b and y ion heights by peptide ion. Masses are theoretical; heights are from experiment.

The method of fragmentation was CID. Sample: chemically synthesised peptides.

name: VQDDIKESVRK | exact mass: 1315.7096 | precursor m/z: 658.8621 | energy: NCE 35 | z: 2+
MZ  height  Annotation
618.357  100  y5
746.452  88  y6
859.536  74  y7
585.809  71  b10^2
1089.590  64  y9
545.299  62  y9^2
489.314  55  y4
609.328  48  y10^2
458.188  43  b4
228.134  29  b2
487.785  29  y8^2
974.563  29  y8
343.161  21  b3
828.410  21  b7
571.272  19  b5
430.272  17  y7^2
303.214  10  y2
1170.611  7  b10
402.282  5  y3
1014.510  5  b9
373.730  2  y6^2

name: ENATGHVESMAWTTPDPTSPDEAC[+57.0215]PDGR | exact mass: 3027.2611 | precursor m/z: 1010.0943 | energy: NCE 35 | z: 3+
MZ  height  Annotation
757.315  100  y14^2
1513.622  46  y14
1515.653  40  b14
807.839  36  y15^2
651.275  31  y12^2
1293.031  31  b24^2
1016.410  26  y9
858.362  25  y16^2
951.402  25  y17^2
1301.543  22  y12
758.330  21  b14^2
1127.479  21  b11
1313.558  19  b12
1213.016  16  b23^2
1103.442  15  y10
1414.606  15  b13
444.220  14  y4
864.370  14  b16^2
604.251  12  y5
1727.733  11  b16
675.288  10  y6
986.921  10  y18^2
925.401  9  b9
1204.490  9  y11
657.283  8  b12^2
1416.570  8  y13
804.331  7  y7
912.896  7  b17^2
919.357  7  y8
963.420  7  b18^2
1056.442  7  b10
1052.441  6  y19^2
1614.670  6  y15
806.857  5  b15^2
838.369  5  b8
1278.542  5  y23^2
552.225  4  y10^2
707.806  4  b13^2
708.788  4  y13^2
709.326  4  b7
1055.463  4  b20^2
1095.957  4  y20^2
1160.478  4  y21^2
602.749  3  y11^2
610.258  3  b6
1112.976  3  b21^2
1399.071  3  b26^2
1427.582  3  b27^2
508.709  2  y9^2
1210.012  2  y22^2
1307.053  2  y24^2
1341.558  2  b25^2
1357.577  2  y25^2
1393.095  2  y26^2
1715.718  2  y16
402.669  1  y7^2
1450.117  1  y27^2
1925.833  1  b18

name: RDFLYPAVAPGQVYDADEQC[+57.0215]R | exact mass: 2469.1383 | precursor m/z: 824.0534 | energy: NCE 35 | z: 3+
MZ  height  Annotation
719.307  100  y12^2
1033.547  56  b9
707.878  54  b13^2
1056.405  38  y8
754.825  37  y13^2
789.409  31  b14^2
888.404  28  y16^2
695.351  27  b5
962.509  26  b8
882.441  18  b16^2
1437.606  16  y12
517.277  15  b9^2
863.441  15  b7
893.342  15  y7
1068.505  13  b19^2
1004.476  11  b18^2
1508.643  10  y13
481.758  9  b8^2
707.278  9  y5
939.955  9  b17^2
778.315  8  y6
1148.521  8  b20^2
658.343  7  b12^2
1155.474  7  y9
463.208  6  y3
432.224  5  b7^2
592.251  5  y4
528.706  4  y8^2
578.240  4  y9^2
792.404  4  b6
335.150  3  y2
532.288  3  b4
804.360  3  y14^2
846.923  3  b15^2
969.936  3  y17^2
354.142  2  y5^2
396.706  2  b6^2
642.270  2  y10^2
1283.532  2  y10
1340.554  2  y11
1414.748  2  b13
1157.526  1  y20^2
1315.679  1  b12

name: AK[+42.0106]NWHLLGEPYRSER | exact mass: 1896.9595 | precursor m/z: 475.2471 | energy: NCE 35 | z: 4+
MZ  height  Annotation
553.783  100  y9^2
610.325  41  y10^2
497.241  16  y8^2
404.209  11  y6^2
514.932  10  y12^3
679.331  10  b5
242.150  7  b2
453.253  7  b7^2
547.295  7  y4
340.169  6  b5^2
396.711  5  b6^2
356.193  1  b3

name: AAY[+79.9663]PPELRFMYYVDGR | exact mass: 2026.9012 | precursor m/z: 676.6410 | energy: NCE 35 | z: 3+
MZ  height  Annotation
822.343  100  b7
386.111  24  b3
943.421  20  y14^2
660.332  15  y10^2
628.780  10  b10^2
773.380  9  y12^2
232.140  4  y2
563.260  4  b9^2
609.299  4  y5
772.362  4  y6
386.685  3  y6^2
709.259  3  b6
446.236  2  y4
710.312  2  b11^2
724.853  2  y11^2
791.844  2  b12^2
841.378  2  b13^2
898.891  2  b14^2
978.444  2  b8
347.167  1  y3
483.164  1  b4
580.217  1  b5

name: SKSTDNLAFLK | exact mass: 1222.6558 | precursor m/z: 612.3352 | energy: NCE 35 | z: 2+
MZ  height  Annotation
1008.536  100  y9
705.429  49  y6
519.241  33  b5
921.504  24  y8
1077.557  24  b10
216.134  19  b2
591.386  16  y5
407.265  13  y3
478.302  12  y4
964.473  12  b9
817.405  10  b8
820.456  10  y7
568.819  9  y10^2
539.282  7  b10^2
746.368  7  b7
260.197  6  y2
303.166  6  b3
482.740  4  b9^2
461.256  3  y8^2
633.284  3  b6
317.146  1  b6^2
353.218  1  y6^2
404.214  1  b4

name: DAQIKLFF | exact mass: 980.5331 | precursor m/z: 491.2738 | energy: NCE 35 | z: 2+
MZ  height  Annotation
816.461  100  b7
398.242  92  y6^2
667.418  79  y5
554.334  66  y4
166.086  44  y1
315.130  39  b3
428.214  39  b4
795.476  28  y6
669.393  24  b6
313.155  23  y2
187.071  14  b2
426.239  13  y3
408.734  7  b7^2
433.760  6  y7^2
556.309  3  b5

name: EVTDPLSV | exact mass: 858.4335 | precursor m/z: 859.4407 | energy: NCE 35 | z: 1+
MZ  height  Annotation
742.362  100  b7
415.255  58  y4
655.330  47  b6
631.330  17  y6
530.282  10  y5
445.193  4  b4
542.246  3  b5

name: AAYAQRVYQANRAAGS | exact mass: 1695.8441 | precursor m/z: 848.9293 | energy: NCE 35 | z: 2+
MZ  height  Annotation
937.449  100  y9
696.361  92  y13^2
1036.517  92  y10
1051.532  69  b9
661.342  67  b6
796.408  64  b15^2
923.473  61  b8
1122.569  50  b10
732.379  47  b13^2
760.410  47  b7
646.327  44  y7
774.385  36  y8
1236.612  33  b11
575.290  19  y6
777.892  17  y14^2
306.145  14  b3
813.411  14  y15^2
377.182  11  b4
461.247  11  y5
618.810  11  b11^2
767.897  11  b14^2
505.241  8  b5
596.813  8  y11^2
462.240  6  b8^2
526.270  6  b9^2

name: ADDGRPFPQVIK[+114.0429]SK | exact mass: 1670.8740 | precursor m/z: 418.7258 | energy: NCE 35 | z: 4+
MZ  height  Annotation
542.265  100  b10^2
476.283  64  y3
495.944  53  y12^3
492.730  51  b9^2
589.367  36  y4
534.286  26  y13^3
295.187  18  y4^2
457.277  16  y7^2
480.253  14  b12^3
380.175  13  b7^2
688.435  12  y5
234.145  11  y2
187.071  9  b2
344.721  6  y5^2
598.807  5  b11^2
428.701  4  b8^2
509.263  3  b13^3
159.432  2  y3^3
302.098  2  b3
386.561  2  y9^3
515.221  2  b5
579.338  2  y9^2
759.342  2  b7
147.113  1  y1
238.645  1  y3^2
258.114  1  b5^2
272.836  1  y6^3
305.187  1  y7^3
984.453  1  b9

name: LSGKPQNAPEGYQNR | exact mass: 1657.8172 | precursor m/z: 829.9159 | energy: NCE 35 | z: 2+
MZ  height  Annotation
1273.592  100  y11
863.401  50  y7
637.305  24  y5
796.431  18  b8
729.858  14  y13^2
934.438  13  y8
1048.481  11  y9
386.240  6  b4
701.347  6  y12^2
773.374  6  y14^2
1022.527  6  b10
725.394  5  b7
611.351  4  b6
766.348  3  y6
1176.539  3  y10
417.220  2  y3
1242.611  2  b12
483.293  1  b5
580.284  1  y4
1484.713  1  b14

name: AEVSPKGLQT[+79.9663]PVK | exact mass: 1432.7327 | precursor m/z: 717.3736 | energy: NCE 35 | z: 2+
MZ  height  Annotation
617.334  100  y11^2
391.724  86  b8^2
567.800  82  y10^2
343.234  66  y3
546.260  63  b10^2
524.248  60  y4
1047.560  52  y9
681.855  45  y12^2
475.757  42  y8^2
822.412  32  y7
950.507  24  y8
644.321  23  b12^2
910.499  20  b9
612.335  17  b6
300.155  16  b3
782.441  15  b8
387.187  14  b4
1287.634  14  b12
1134.592  11  y10
246.181  10  y2
484.240  10  b5
594.787  9  b11^2
652.307  9  y5
765.391  8  y6
1233.660  7  y11
383.199  4  y6^2
306.671  3  b6^2
411.710  3  y7^2
1091.513  3  b10

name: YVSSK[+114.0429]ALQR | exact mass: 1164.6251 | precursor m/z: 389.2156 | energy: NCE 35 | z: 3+
MZ  height  Annotation
452.254  100  y7^2
263.139  19  b2
303.178  11  y2
416.262  11  y3
487.299  10  y4
501.788  6  y8^2
365.222  5  y5^2
375.693  4  b6^2
432.235  4  b7^2
175.119  3  y1
340.174  3  b5^2
408.738  3  y6^2
729.437  2  y5
208.634  1  y3^2
350.171  1  b3